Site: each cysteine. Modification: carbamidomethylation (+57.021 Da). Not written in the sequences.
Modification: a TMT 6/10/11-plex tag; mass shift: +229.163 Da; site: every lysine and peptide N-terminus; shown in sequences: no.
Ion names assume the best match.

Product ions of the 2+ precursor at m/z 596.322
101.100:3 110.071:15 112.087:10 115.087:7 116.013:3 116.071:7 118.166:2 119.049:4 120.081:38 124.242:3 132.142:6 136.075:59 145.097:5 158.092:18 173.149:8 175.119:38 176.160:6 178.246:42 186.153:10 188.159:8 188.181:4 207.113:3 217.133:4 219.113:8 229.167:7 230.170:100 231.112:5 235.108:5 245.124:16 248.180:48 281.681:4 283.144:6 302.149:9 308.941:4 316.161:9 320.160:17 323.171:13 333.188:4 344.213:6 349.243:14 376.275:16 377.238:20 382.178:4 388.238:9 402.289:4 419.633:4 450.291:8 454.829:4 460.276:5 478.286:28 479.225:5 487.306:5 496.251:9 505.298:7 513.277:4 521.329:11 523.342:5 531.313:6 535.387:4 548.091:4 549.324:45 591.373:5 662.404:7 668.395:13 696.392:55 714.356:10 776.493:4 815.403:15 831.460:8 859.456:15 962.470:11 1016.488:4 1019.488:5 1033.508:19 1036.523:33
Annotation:
y1 +R 175.119
y3 +AS 333.188
y4 +Y 496.251
y6 +AF 714.356
y7 +T 815.403
b1 +F 377.238
b2 +T 478.286
b3 +A 549.324
b4 +F 696.392
b5 +Y 859.456
y1-17 158.092
y2-17 245.124
y3-17 316.161
y4-17 479.225
b2-18 460.276
b3-18 531.313
a1 349.243
a2 450.291
a3 521.329
a4 668.395
a5 831.460
int. YA-28 207.113
int. AF 219.113
int. YA 235.108
int. TAF-18 302.149
int. TAF 320.160
int. AFY 382.178
imm. R-17 112.087
imm. F 120.081
imm. Y 136.075
cleaved tag 230.170
Leading candidate: FTAFYASR (0.99)
PTMs: only the fixed ones
Chemical formula: C54[13C]4H83N12[15N]O14
Theoretical neutral mass: 1190.6287 Da
Bond coverage: 6 of 7
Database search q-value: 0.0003
Protein match: Cullin-1 (CUL1, Q13616)
Position in protein: 566-573
Order not fixed by the main ion series: A6-S7

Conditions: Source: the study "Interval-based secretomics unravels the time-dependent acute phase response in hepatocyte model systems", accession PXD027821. The sample derives from Homo sapiens. Recorded for this sample: material: secretome (cell culture supernatant). Protein digestion was performed with trypsin. Data acquired on Q Exactive.